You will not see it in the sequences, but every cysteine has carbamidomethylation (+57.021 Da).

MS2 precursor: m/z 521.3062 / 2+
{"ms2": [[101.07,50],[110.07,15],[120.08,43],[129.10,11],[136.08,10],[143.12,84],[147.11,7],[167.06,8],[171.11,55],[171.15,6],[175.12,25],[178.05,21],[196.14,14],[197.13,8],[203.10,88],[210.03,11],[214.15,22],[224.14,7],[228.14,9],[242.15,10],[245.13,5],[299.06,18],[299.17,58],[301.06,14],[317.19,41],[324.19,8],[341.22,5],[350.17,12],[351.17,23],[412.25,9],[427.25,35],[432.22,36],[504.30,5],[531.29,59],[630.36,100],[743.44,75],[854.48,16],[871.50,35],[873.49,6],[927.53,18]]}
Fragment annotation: y1 +R 175.12 | y3 +AA 317.19 | y4 +D 432.22 | y5 +V 531.29 | y6 +V 630.36 | y7 +I 743.44 | y8 +Q 871.50 | b2 +AV 171.11 | b3 +Q 299.17 | b4 +I 412.25 | y8-17 854.48 | y8-18(2+) 427.25 | a2 143.12 | internal QI-28 214.15 | internal VQ 228.14 | internal QI 242.15 | internal VQI 341.22 | immonium Q 101.07
Best candidate: AVQIVVDAAR, 99%
Mods: none
Chemical formula: C45H80N14O14
Calculated monoisotopic mass: 1040.5978 Da
Share of listed intensity explained: 67%
Backbone bonds with an ion: 7 of 9
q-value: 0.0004
Observed mass: 1040.598 Da
Order not fixed by the main ion series: A1-V2

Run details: The peptides come from proteins digested with trypsin. Data acquired on Q Exactive.